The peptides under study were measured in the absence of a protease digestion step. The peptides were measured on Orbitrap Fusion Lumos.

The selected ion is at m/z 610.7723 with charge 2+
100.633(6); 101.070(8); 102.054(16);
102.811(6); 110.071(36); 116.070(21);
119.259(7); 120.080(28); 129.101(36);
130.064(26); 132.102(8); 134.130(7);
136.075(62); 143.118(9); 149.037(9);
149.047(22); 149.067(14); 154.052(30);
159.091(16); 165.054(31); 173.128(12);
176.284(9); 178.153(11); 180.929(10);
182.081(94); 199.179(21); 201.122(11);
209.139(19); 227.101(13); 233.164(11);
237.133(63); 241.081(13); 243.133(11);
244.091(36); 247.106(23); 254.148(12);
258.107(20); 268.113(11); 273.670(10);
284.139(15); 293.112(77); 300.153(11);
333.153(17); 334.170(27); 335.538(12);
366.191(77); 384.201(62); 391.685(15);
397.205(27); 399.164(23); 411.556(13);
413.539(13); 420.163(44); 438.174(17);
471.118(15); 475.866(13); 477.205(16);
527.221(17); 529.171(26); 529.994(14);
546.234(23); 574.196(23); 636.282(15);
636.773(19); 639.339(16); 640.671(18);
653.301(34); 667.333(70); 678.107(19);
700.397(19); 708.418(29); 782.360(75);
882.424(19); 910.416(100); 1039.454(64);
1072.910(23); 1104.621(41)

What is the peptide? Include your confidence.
{"HVFPWDQEY": "99%"}

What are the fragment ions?
imm Q at 101.070, imm E at 102.054, imm H at 110.071, imm F at 120.080, imm Y at 136.075, imm W at 159.091, y1 at 182.081, a2 at 209.139, b2 at 237.133, int DQ at 244.091, int QE at 258.107, int PW at 284.139, y2-18 at 293.112, b5^2 at 334.170, b3-18 at 366.191, b3 at 384.201, b6^2 at 391.685, int PWD at 399.164, int PWDQ at 527.221, int FPWD at 546.234, a5 at 639.339, b5 at 667.333, b6 at 782.360, a7 at 882.424, b7 at 910.416, b8 at 1039.454

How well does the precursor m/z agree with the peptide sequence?
Calculated m/z: 610.7722; error: +0.2 ppm.

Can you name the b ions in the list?
b2, b3, b5, b6, b7 and b8.

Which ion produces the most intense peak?
m/z 910.416 is assigned as b7, that is, the first 7 residues (HVFPWDQ), charge 1+.